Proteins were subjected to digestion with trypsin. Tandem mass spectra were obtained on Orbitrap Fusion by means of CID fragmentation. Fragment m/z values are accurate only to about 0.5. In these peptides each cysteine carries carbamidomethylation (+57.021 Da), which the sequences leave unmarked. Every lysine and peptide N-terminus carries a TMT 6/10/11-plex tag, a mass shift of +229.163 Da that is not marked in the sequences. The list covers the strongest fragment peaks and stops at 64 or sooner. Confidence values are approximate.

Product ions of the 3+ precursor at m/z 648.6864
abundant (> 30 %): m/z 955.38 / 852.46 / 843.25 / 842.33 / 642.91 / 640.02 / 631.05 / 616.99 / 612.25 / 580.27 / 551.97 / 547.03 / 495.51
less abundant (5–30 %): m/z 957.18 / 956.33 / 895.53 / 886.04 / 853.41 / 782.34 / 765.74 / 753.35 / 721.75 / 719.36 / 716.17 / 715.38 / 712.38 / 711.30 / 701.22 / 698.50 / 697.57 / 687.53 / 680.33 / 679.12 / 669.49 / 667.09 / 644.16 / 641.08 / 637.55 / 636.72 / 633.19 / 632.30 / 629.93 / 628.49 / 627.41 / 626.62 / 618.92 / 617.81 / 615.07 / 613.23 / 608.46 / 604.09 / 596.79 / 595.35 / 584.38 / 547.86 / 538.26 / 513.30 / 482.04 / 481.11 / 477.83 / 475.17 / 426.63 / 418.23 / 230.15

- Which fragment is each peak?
  418.23 -> y3 +NER, 475.17 -> y4 +G, 612.25 -> y5 +H, 711.30 -> y6 +V, 842.33 -> y7 +M, 955.38 -> y8 +L, 547.03 -> y9++ +H, 765.74 -> y13++, 513.30 -> b3 +ALV, 715.38 -> b5 +TT, 852.46 -> b6 +H, 495.51 -> b7++ +H, 551.97 -> b8++ +L, 667.09 -> b10++ +MV, 608.46 -> b9-H2O++, 642.91 -> precursor-H2O+++, 712.38 -> y6 iso1, 853.41 -> b6 iso1, 956.33 -> y8 iso1

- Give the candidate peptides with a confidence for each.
  ALVTTHHLMVHGNER (0.99)